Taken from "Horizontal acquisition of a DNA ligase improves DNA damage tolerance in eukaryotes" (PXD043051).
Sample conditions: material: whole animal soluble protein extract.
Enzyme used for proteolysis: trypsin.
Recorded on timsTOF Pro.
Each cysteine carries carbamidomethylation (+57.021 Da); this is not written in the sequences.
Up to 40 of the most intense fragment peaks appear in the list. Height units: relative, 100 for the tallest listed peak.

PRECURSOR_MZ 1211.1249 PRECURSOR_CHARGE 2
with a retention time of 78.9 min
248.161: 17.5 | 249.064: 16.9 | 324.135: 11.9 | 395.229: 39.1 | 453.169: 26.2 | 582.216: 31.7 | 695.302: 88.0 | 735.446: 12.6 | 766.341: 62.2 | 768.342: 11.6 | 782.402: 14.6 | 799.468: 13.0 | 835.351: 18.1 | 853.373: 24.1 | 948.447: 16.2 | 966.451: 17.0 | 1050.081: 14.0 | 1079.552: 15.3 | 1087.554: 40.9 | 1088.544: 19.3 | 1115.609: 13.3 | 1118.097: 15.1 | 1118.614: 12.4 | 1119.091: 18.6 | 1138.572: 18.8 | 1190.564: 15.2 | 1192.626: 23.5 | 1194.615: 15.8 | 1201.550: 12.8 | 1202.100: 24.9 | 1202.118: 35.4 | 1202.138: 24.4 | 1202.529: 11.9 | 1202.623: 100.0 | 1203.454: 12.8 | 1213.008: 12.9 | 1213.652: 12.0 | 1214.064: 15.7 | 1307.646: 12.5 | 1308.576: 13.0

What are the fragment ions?
y2 +TK at 248.161; y3 +F at 395.229; y6 +LNL at 735.446; y20++ at 1118.097; b3 +EGH at 324.135; b4 +E at 453.169; b5 +E at 582.216; b6 +I at 695.302; b7 +A at 766.341; b8 +S at 853.373; b9 +L at 966.451; b10 +L at 1079.552; b11 +I at 1192.626; b12 +D at 1307.646; b20++ at 1087.554; b8-H2O at 835.351; b9-H2O at 948.447; precursor-H2O++ at 1202.118; precursor-NH3++ at 1202.623

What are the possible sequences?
{"EGHEEIASLLIDHGANLNLFTK": "95%"}